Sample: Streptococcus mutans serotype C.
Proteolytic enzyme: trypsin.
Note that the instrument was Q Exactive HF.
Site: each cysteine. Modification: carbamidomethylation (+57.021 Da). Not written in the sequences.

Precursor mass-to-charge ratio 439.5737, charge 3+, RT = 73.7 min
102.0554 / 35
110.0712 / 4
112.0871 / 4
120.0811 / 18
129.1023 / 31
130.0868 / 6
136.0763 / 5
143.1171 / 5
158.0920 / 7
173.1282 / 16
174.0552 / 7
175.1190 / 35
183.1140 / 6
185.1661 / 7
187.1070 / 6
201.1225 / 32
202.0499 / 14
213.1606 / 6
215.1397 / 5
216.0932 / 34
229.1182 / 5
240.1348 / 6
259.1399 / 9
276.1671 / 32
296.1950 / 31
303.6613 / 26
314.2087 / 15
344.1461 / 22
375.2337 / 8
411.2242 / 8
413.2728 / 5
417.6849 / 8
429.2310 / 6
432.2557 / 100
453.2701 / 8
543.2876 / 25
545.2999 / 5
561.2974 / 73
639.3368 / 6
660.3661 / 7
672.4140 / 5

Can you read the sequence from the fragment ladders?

A precursor at m/z 439.5737 with charge 3+ means a neutral mass of 1315.699 Da.

From the C-terminus, the y series, with water plus one proton (19.018) as its origin:
y1 175.1190: +156.1012 = R
y2 276.1671: +101.0481 = T
y3 375.2337: +99.0666 = V
y4 432.2557: +57.0220 = G
y5 561.2974: +129.0417 = E
y6 660.3661: +99.0687 = V
MH+ exceeds the last y ion by 656.34, corresponding to a stretch that the mass alone does not identify

b fragments, read from the N-terminus, starting with one proton (1.007):
b2 201.1225: +200.1152 = perhaps L/I + S, or T + V (order unknown)
b3 314.2087: +113.0862 = L/I
b4 413.2728: +99.0641 = V

The complement of y 660.3661 lies 244.07 from b 413.2728: perhaps D + E, or M(+15.99) + P (order unknown)

Combined: (200.1152 Da)LV(244.07 Da)VEGVTR. These steps give only the mass of each gap. I and L are not distinguished.

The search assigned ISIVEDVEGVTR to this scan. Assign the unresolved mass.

200.1152: IS, 200.116 by calculation
244.07: ED, 244.070 by calculation
Whole peptide: calculated 1315.698 Da, measured 1315.699.

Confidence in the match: near certain
Explained peaks: y4 432.2557; y5 561.2974; immonium E 102.0554; y1 175.1190; b2 201.1225; y2 276.1671; b3-H2O 296.1950; y5-H2O 543.2876; internal-VED 344.1461; a2 173.1282; b3 314.2087; y2-NH3 259.1399; y3 375.2337; internal-IV-CO 185.1661; y6 660.3661; y1-NH3 158.0920; internal-IV 213.1606; b6-H2O 639.3368; b2-H2O 183.1140; internal-SIVE 429.2310; internal-VE 229.1182; b4 413.2728; immonium R-NH3 112.0871